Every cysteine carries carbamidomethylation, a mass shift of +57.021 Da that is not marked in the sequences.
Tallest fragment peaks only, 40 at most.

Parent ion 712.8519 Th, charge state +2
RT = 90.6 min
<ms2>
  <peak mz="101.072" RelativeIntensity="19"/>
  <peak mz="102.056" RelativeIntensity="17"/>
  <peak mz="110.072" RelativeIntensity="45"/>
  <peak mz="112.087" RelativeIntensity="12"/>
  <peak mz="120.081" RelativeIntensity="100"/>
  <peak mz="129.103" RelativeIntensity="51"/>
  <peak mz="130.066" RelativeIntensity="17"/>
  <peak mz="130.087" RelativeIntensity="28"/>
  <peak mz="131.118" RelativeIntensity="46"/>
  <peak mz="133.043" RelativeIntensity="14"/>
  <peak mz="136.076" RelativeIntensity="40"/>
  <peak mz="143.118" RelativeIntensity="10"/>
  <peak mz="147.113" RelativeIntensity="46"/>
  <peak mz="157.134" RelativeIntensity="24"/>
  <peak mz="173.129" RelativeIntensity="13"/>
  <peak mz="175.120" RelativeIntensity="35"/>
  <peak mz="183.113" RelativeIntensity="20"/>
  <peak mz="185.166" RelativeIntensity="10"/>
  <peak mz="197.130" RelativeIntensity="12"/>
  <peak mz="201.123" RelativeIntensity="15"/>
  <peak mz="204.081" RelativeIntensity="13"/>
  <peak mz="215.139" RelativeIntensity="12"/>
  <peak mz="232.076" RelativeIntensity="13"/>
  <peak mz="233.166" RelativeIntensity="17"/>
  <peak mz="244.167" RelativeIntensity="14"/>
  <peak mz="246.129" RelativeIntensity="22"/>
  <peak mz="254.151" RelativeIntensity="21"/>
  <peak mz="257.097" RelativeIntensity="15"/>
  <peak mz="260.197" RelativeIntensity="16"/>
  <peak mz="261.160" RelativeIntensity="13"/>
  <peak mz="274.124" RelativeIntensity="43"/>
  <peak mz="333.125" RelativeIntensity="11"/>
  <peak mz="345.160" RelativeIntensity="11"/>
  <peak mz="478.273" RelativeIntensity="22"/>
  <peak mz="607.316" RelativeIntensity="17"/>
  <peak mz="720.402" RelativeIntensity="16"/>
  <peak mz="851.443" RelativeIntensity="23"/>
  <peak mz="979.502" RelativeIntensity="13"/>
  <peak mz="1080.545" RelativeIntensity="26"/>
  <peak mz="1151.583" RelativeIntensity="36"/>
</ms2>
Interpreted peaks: 147.11 = y1 +K, 260.20 = y2 +I, 478.27 = y4 +SM, 607.32 = y5 +E, 720.40 = y6 +L, 851.44 = y7 +M, 979.50 = y8 +Q, 1080.55 = y9 +T, 1151.58 = y10 +A, 274.12 = b2 +IC, 345.16 = b3 +A, 129.10 = y1-H2O, 130.09 = y1-NH3, 246.13 = a2, 333.13 = int(CAT), 101.07 = immonium Q, 102.06 = immonium E, 133.04 = immonium C(cam)
Match: ICATQMLESMIK, probability 99%
Calculated monoisotopic mass: 1423.6873 Da | Intensity explained: 45% | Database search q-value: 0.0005 | From protein: Pyruvate kinase PKM (PKM, P14618) | Position in protein: 325-336 | Protein's organism: Homo sapiens | Neutral mass: 1423.689 Da | Order not shown by the fragments: I1-C2, S9-M10

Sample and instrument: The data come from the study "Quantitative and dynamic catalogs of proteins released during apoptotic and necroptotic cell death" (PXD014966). The biological material was derived from Homo sapiens. Sample details: time: 1 h; method: label-free. The enzyme used for digestion was trypsin. The method of fragmentation was HCD.